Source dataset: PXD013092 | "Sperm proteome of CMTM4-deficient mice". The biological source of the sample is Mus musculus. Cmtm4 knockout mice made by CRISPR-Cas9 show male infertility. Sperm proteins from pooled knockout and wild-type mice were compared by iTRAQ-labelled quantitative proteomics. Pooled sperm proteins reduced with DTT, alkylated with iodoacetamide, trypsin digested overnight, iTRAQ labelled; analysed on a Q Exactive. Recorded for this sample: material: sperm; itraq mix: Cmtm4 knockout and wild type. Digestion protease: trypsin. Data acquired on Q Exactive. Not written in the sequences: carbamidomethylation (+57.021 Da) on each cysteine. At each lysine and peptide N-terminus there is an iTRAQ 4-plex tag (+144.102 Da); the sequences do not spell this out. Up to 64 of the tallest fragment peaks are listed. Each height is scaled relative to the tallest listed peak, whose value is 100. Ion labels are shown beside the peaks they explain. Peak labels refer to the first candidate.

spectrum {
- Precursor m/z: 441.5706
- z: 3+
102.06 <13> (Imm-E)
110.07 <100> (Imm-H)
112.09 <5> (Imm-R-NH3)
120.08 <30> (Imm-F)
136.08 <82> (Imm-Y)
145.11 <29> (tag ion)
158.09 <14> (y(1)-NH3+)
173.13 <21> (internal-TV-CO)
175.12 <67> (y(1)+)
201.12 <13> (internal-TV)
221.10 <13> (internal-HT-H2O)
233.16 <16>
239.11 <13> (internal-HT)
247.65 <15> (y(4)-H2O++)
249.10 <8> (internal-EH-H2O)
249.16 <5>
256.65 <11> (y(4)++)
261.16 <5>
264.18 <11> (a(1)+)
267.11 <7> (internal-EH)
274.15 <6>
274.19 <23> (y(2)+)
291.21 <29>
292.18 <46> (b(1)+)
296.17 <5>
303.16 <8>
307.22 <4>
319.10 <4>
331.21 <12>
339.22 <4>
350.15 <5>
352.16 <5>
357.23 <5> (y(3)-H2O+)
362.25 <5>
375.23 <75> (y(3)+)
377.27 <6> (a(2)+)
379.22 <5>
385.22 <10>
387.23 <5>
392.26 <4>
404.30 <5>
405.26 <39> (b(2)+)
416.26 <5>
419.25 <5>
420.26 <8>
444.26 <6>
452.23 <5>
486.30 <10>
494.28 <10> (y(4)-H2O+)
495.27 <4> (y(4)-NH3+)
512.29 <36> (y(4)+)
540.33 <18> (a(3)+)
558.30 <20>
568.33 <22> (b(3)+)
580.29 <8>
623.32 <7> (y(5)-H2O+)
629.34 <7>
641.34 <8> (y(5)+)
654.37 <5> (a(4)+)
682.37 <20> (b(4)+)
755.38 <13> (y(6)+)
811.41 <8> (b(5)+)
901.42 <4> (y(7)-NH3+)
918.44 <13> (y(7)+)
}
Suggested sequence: FLYNEHTVR
Match confidence: 99%
Modifications: only the fixed ones; Calculated monoisotopic mass: 1321.6901 Da; Matched intensity: 79%; Species: Mus musculus; Observed mass: 1321.690 Da